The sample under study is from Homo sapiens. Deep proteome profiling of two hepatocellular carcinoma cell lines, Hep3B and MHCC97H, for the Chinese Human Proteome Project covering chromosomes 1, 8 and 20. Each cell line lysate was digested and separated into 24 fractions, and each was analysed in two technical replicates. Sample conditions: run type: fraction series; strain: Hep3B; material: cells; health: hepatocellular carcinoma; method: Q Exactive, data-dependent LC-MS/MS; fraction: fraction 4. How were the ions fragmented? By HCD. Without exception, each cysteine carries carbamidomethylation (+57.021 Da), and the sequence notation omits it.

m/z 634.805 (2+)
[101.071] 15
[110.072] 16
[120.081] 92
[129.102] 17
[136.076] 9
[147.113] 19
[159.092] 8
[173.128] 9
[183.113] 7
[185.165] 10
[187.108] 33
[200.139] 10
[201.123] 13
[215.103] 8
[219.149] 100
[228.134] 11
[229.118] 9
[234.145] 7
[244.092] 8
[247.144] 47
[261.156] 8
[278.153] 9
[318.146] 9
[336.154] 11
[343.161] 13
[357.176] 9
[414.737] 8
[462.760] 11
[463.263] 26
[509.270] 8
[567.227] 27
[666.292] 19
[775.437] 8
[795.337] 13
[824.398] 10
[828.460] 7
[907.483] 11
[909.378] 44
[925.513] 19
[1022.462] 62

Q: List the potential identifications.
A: FVINEVCEMK
Chance of being right: 99%
Other contenders: none

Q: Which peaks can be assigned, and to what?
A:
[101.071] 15 unknown
[110.072] 16 unknown
[120.081] 92 imm F
[129.102] 17 y1-H2O
[136.076] 9 unknown
[147.113] 19 y1
[159.092] 8 unknown
[173.128] 9 unknown
[183.113] 7 unknown
[185.165] 10 unknown
[187.108] 33 unknown
[200.139] 10 IN-CO internal
[201.123] 13 EV-CO internal
[215.103] 8 unknown
[219.149] 100 a2
[228.134] 11 IN internal
[229.118] 9 EV internal
[234.145] 7 unknown
[244.092] 8 NE internal
[247.144] 47 b2
[261.156] 8 unknown
[278.153] 9 y2
[318.146] 9 unknown
[336.154] 11 unknown
[343.161] 13 NEV internal
[357.176] 9 INE internal
[414.737] 8 unknown
[462.760] 11 unknown
[463.263] 26 unknown
[509.270] 8 unknown
[567.227] 27 y4
[666.292] 19 y5
[775.437] 8 unknown
[795.337] 13 y6
[824.398] 10 unknown
[828.460] 7 unknown
[907.483] 11 unknown
[909.378] 44 y7
[925.513] 19 unknown
[1022.462] 62 y8

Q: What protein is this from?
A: Ribosome biogenesis protein BRX1 homolog (BRIX1, Q8TDN6), residues 101 to 110.